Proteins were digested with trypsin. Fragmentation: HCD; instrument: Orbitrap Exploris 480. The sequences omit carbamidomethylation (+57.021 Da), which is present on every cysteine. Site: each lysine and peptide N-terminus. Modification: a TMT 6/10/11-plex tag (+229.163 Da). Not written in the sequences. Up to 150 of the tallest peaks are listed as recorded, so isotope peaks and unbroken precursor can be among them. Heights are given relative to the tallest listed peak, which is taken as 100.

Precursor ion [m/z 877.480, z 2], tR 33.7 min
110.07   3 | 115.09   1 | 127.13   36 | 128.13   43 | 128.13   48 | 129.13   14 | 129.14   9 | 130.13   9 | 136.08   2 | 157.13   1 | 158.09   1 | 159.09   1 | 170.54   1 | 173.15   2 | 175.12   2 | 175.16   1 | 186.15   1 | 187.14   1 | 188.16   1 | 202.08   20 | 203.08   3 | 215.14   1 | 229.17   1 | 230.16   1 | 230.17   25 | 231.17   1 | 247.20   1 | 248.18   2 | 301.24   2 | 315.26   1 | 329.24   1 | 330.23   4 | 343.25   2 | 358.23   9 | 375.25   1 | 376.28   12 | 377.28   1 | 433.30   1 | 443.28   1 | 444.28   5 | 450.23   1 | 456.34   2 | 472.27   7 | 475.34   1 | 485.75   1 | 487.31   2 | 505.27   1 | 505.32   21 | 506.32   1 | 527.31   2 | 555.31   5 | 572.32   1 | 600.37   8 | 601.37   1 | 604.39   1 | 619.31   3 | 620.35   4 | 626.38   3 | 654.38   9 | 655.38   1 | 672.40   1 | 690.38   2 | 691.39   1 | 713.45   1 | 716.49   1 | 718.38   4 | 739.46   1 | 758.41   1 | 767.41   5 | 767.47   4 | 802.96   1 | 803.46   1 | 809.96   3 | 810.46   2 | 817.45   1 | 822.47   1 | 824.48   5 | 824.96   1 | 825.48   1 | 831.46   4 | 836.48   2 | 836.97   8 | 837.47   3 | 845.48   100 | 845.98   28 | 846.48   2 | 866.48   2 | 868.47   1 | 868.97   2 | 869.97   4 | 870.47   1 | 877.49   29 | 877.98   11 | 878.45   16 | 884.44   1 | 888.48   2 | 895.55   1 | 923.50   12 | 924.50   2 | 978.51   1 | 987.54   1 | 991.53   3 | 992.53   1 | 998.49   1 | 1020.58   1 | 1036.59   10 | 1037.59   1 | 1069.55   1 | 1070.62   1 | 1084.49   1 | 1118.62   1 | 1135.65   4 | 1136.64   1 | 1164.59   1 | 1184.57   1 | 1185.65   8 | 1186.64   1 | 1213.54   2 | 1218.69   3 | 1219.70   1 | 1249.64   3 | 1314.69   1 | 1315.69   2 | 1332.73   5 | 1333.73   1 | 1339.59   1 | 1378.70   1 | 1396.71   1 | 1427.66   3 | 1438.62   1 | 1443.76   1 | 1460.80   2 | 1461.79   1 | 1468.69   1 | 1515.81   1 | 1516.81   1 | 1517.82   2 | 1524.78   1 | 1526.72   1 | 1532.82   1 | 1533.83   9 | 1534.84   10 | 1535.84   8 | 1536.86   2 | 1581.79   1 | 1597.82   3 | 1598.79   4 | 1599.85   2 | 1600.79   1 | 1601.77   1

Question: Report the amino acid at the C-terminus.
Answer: Residue: lysine (K).

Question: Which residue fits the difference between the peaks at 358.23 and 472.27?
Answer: The observed gap, 114.04, agrees with the residue mass of asparagine (N), 114.04.

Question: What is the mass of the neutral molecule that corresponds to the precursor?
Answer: Take the m/z, subtract 1.00728, multiply what remains by 2, and you get 1752.945 Da.

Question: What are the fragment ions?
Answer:
mz,ion
127.13,reporter
128.13,reporter
128.13,reporter
129.13,reporter
129.14,reporter
130.13,reporter
230.17,tag ion
231.17,tag ion iso1
330.23,a(1)
358.23,b(1)
376.28,y(1)
377.28,y(1) iso1
444.28,a(2)
472.27,b(2)
487.31,y(2)-H2O
505.32,y(2)
506.32,y(2) iso1
555.31,b(3)-CH4SO
619.31,b(3)
620.35,y(3)
654.38,b(4)-CH4SO
655.38,b(4)-CH4SO iso1
690.38,a(4)
691.39,a(4) iso1
718.38,b(4)
767.41,y(4)
767.47,b(5)-CH4SO
803.46,a(5)
824.48,b(6)-CH4SO
825.48,b(6)-CH4SO iso1
831.46,b(5)
845.48,precursor-CH4SO(2+)
845.98,precursor-CH4SO(2+) iso1
846.48,precursor-CH4SO(2+) iso2
866.48,y(5)
868.47,precursor-H2O(2+)
868.97,precursor-NH3(2+)
888.48,b(6)
923.50,y(6)
924.50,y(6) iso1
987.54,b(7)
1036.59,y(7)
1037.59,y(7) iso1
1070.62,b(8)-CH4SO
1118.62,y(8)-NH3
1135.65,y(8)
1185.65,b(9)-CH4SO
1186.64,b(9)-CH4SO iso1
1218.69,y(9)-CH4SO
1219.70,y(9)-CH4SO iso1
1249.64,b(9)
1314.69,b(10)-CH4SO
1315.69,b(10)-CH4SO iso1
1332.73,y(10)-CH4SO
1333.73,y(10)-CH4SO iso1
1378.70,b(10)

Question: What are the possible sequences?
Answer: QNM[+15.9949]VIGVFDEK, probability 0.99

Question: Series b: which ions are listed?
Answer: b1, b2, b3, b4, b5, b6, b7, b9 and b10.

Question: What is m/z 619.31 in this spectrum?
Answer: m/z 619.31 corresponds to b(3), i.e. the first 3 residues (QNM), charge 1+.

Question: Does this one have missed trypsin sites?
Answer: Missed sites: 0.